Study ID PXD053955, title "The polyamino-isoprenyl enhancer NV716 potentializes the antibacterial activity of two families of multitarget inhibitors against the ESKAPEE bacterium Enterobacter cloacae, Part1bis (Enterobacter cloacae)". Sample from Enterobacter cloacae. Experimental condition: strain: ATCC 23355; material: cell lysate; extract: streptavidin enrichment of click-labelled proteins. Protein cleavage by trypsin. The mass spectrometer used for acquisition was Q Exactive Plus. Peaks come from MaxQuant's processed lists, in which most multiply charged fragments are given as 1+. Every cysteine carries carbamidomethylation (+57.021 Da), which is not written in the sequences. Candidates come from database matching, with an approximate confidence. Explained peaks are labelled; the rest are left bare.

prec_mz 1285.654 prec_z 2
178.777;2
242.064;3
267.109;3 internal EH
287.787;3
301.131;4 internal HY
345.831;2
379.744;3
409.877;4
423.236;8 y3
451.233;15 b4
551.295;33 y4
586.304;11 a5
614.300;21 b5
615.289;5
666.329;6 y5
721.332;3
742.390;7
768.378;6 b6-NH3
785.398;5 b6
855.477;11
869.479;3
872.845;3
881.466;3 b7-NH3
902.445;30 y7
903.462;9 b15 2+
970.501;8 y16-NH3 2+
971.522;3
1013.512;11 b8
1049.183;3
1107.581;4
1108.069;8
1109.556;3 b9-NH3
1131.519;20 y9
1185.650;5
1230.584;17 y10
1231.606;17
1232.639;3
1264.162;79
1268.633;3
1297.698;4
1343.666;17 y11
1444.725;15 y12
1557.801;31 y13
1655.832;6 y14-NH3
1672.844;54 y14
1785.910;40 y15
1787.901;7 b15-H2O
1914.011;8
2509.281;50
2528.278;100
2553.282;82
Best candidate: IAEHYK(+43.01)LDLTIVNDHVDQTFR (prob. 90%)
Mods: carbamylation on K6
Molecular formula: C114H176N32O36
Theoretical neutral mass: 2569.2925 Da
Matched intensity: 48%
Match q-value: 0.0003
Neutral mass: 2569.293 Da
Stretches of unproven order: I1-H4, N13-D14, T19-R21